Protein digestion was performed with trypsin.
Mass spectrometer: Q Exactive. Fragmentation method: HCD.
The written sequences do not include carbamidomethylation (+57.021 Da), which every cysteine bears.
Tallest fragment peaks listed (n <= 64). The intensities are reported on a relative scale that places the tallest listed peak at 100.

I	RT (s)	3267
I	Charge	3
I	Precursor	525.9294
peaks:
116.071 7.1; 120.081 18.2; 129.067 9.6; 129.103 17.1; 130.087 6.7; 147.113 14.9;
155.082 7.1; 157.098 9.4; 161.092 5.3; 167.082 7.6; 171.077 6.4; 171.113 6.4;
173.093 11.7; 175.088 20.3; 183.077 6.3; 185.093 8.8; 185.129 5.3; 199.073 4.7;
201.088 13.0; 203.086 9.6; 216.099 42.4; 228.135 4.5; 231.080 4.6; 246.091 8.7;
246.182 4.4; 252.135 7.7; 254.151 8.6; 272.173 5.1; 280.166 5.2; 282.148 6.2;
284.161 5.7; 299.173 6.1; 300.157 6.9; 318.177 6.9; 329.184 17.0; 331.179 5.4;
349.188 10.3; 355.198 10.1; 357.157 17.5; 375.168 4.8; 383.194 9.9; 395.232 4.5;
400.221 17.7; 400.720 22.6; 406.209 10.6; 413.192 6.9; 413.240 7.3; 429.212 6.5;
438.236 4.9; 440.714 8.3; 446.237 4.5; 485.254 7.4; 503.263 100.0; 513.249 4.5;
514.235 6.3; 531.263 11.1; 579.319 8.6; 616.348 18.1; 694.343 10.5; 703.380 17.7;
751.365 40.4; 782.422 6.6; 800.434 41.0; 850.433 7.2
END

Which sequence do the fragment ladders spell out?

The 3+ precursor ion, m/z 525.9294, has neutral mass 1574.766 Da.

Start at 19.018 (water plus a proton) and follow the y series from the C-terminus:
y1 147.113: +128.095 = K
y? 349.188: +202.075 = perhaps A + M, or D + S (order unknown)
y? 406.209: +57.021 = G
y? 503.263: +97.054 = P
y? 616.348: +113.085 = L/I
y? 703.380: +87.032 = S
y? 800.434: +97.054 = P
Final y -> MH+: 775.34 = an unresolved gap

b-ion series, N-terminus onward, starting at 1.007 (a proton):
b2 216.099: +215.092 = perhaps N + T, or Q + S (order unknown)
b3 329.184: +113.085 = L/I
b4 400.221: +71.037 = A
b5 531.263: +131.042 = M

Joining the ladders at b 531.263 and y 800.434: 245.08 = perhaps M + N (order unknown)

What the steps support is {215.092}LAM{245.08}PSLPG{202.075}K; they leave the rest open. Each L may be isoleucine.

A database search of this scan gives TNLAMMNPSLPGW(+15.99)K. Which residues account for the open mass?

- TN: calculated 215.091, observed 215.092
- MN: calculated 245.083, observed 245.08
- W(+15.99): calculated 202.074, observed 202.075
Total: 1574.759 Da calculated, 1574.766 Da from the precursor.

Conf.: high
Fragment assignments: y4 = 503.263, b2 = 216.099, y7 = 800.434, y7^2+ = 400.720, y5 = 616.348, y6 = 703.380, b4 = 400.221, int(PGW(+15.99)) = 357.157, y1-18 = 129.103, b3 = 329.184, y1 = 147.113, b5 = 531.263, y3 = 406.209, y2 = 349.188, int(SLPG) = 355.198, b4-17 = 383.194, int(AM) = 203.086, int(PS-28) = 157.098, int(PS) = 185.093, int(MN) = 246.091, y4^2+ = 252.135, int(PS-18) = 167.082, y4-18 = 485.254, int(PG) = 155.082, y1-17 = 130.087, y7-18 = 782.422, b5-17 = 514.235, int(NLA) = 299.173, y2-18 = 331.179, int(LA) = 185.129, b2-17 = 199.073, int(PSLP) = 395.232, int(NL) = 228.135, b5-18 = 513.249